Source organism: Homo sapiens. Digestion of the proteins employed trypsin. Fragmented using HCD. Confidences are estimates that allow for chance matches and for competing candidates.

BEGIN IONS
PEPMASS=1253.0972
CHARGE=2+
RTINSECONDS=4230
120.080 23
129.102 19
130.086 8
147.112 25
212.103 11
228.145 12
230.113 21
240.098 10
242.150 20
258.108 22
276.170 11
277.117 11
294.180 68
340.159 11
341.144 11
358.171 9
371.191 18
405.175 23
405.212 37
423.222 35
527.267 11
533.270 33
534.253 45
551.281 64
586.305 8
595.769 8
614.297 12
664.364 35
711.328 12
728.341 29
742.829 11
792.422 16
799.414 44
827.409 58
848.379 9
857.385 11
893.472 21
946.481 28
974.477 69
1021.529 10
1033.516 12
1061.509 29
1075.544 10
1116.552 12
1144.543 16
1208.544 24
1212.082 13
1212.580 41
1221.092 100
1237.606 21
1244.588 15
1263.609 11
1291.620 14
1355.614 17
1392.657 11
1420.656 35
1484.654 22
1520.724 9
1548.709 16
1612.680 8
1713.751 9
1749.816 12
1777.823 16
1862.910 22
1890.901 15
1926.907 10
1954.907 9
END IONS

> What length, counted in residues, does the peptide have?
The peptide is 22 residues long.

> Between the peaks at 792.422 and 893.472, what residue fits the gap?
The gap amounts to 101.050; the matching residue is threonine (T) at residue mass 101.048.

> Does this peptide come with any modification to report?
Yes, specifically oxidation on M12.

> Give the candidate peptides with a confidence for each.
RAGGANSNVFSM(+15.99)FEQTQIQEFK
Estimated probability: 0.99

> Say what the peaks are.
y1	147.112
y2	294.180
y3	423.222
y4	551.281
y5	664.364
y6	792.422
y7	893.472
y8	1021.529
b2	228.145
b6	527.267
b7	614.297
b8	728.341
b9	827.409
b10	974.477
b11	1061.509
b12	1208.544
b13	1355.614
b14	1484.654
b14^2+	742.829
b16	1713.751
b16^2+	857.385
b18	1954.907
y1-H2O	129.102
y1-NH3	130.086
y2-H2O	276.170
y3-H2O	405.212
y4-H2O	533.270
y4-NH3	534.253
b12-CH4SO	1144.543
b12-H2O^2+	595.769
b13-CH4SO	1291.620
b14-CH4SO	1420.656
b15-CH4SO	1548.709
b16-H2O^2+	848.379
b17-CH4SO	1777.823
b18-CH4SO	1890.901
a7	586.305
a9	799.414
a10	946.481
a11	1033.516
a18	1926.907
parent-CH4SO^2+	1221.092
parent-NH3^2+	1244.588
internal QT-H2O	212.103
internal QT	230.113
internal EQ-H2O	240.098
internal QI	242.150
internal EQ	258.108
internal FE	277.117
internal QTQ-H2O	340.159
internal QTQ	358.171
internal IQE	371.191
internal FEQ	405.175
imm F	120.080

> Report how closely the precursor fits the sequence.
Computed m/z 1253.0950, giving +1.8 ppm error.

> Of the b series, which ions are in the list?
b2, b6, b7, b8, b9, b10, b11, b12, b13, b14, b16 and b18.

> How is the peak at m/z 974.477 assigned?
m/z 974.477 corresponds to b10, i.e. the first 10 residues (RAGGANSNVF), charge 1+.

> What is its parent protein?
Myosin regulatory light chain 2, ventricular/cardiac muscle isoform (MYL2, P10916), residues 9 to 30.